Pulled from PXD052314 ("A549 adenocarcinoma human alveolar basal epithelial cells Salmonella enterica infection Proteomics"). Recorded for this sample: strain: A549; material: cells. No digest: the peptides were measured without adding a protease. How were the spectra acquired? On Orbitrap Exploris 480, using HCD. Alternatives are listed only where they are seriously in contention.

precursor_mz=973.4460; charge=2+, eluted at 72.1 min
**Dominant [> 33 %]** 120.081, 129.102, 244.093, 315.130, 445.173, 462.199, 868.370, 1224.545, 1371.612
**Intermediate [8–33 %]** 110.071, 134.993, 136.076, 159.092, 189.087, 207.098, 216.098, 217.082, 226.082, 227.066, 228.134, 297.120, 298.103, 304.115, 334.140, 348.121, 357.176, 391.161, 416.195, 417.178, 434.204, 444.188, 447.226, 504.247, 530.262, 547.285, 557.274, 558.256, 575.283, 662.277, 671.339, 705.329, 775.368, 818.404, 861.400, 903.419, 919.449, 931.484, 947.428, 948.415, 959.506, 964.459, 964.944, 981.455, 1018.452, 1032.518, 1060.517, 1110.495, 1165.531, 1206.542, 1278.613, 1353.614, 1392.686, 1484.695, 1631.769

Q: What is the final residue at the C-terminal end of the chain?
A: Residue: serine (S).

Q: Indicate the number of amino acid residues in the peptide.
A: It contains 17 residues.

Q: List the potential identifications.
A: QDAFLFNELKGETMDTS
Match confidence: almost certain, 99%
Other possibilities: none

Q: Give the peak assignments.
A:
y_2 +TS 207.098
y_8 868.370
y_9 +L 981.455
y_10 +E 1110.495
y_11 +N 1224.545
y_12 +F 1371.612
y_13 +L 1484.695
y_14 +F 1631.769
b_2 +QD 244.093
b_3 +A 315.130
b_4 +F 462.199
b_5 +L 575.283
b_12 1392.686
y_2-H2O 189.087
y_3-H2O 304.115
y_11-H2O 1206.542
b_2-H2O 226.082
b_2-NH3 227.066
b_3-H2O 297.120
b_3-NH3 298.103
b_4-H2O 444.188
b_4-NH3 445.173
b_5-H2O 557.274
b_5-NH3 558.256
b_6-NH3 705.329
b_8-H2O 947.428
b_8-NH3 948.415
b_9-H2O 1060.517
b_15-H2O++ 861.400
a_2 216.098
a_4 434.204
a_5 547.285
int DT 217.082
int DAF 334.140
int TMD 348.121
int NEL 357.176
int FNE 391.161
int DAFL 447.226
int LFNE 504.247
immonium F 120.081

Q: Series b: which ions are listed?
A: b2, b3, b4, b5 and b12.

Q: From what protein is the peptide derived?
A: RuvB-like 2 (RUVBL2, Q9Y230, Homo sapiens), residues 447 to 463.

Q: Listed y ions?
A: y2, y8, y9, y10, y11, y12, y13 and y14.

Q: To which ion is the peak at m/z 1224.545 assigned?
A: That's y_11 at m/z 1224.545, in other words the last 11 residues (NELKGETMDTS), charge 1+.